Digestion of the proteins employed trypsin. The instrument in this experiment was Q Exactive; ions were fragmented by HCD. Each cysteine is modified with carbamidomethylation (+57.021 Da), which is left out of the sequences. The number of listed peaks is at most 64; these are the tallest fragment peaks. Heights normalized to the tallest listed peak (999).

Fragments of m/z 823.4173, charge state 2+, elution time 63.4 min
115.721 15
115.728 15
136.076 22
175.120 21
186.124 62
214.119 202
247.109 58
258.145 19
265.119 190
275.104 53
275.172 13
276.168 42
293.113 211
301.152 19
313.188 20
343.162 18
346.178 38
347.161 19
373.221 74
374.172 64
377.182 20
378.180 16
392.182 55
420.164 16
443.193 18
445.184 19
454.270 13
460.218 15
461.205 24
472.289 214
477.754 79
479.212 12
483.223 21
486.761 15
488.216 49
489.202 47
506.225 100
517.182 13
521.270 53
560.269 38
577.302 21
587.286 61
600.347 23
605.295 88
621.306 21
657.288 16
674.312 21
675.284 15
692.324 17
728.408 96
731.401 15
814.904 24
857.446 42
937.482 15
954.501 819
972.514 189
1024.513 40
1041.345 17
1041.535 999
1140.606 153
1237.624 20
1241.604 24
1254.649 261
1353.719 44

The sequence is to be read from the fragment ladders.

At charge 2+, a precursor m/z of 823.4173 gives a neutral mass of 1644.820 Da.

y ladder as read from the C-terminus, with water plus a proton (19.018) as the base:
y1 175.120: +156.102 = R
y2 276.168: +101.048 = T
y4 472.289: +196.121 = a gap that could be P + V
y5 600.347: +128.058 = Q
y6 728.408: +128.061 = Q
y7 857.446: +129.038 = E
y8 954.501: +97.055 = P
y9 1041.535: +87.034 = S
y10 1140.606: +99.071 = V
y11 1254.649: +114.043 = N
y12 1353.719: +99.070 = V
From the final y ion to the whole peptide (MH+): 292.11 = a gap that could be E + Y

b series (read from the N-terminus; start 1.007, a proton):
b2 293.113: +292.106 = a gap that could be E + Y
b3 392.182: +99.069 = V
b4 506.225: +114.043 = N
b5 605.295: +99.070 = V
b6 692.324: +87.029 = S

So far the sequence reads [292.106]VNVSPEQQ[196.121]TR, with masses in place of the unread parts.

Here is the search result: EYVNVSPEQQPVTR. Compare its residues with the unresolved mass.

EY accounts for the 292.106 gap (calc. 292.106).
PV accounts for the 196.121 gap (calc. 196.121).
Calculated mass 1644.811 Da; observed 1644.820 Da.

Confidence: very high, 99%
Fragment assignments:
175.120,y1 +R
276.168,y2 +T
472.289,y4 +PV
600.347,y5 +Q
728.408,y6 +Q
857.446,y7 +E
954.501,y8 +P
477.754,y8 2+
1041.535,y9 +S
521.270,y9 2+
1140.606,y10 +V
1254.649,y11 +N
1353.719,y12 +V
293.113,b2 +EY
392.182,b3 +V
506.225,b4 +N
605.295,b5 +V
692.324,b6 +S
937.482,y8-NH3
1024.513,y9-NH3
1237.624,y11-NH3
275.104,b2-H2O
374.172,b3-H2O
488.216,b4-H2O
489.202,b4-NH3
587.286,b5-H2O
674.312,b6-H2O
265.119,a2
577.302,a5
814.904,precursor-NH3 2+
186.124,int VN-CO
214.119,int VN
301.152,int NVS
313.188,int VNV
377.182,int YVN
483.223,int PEQQ
136.076,Imm-Y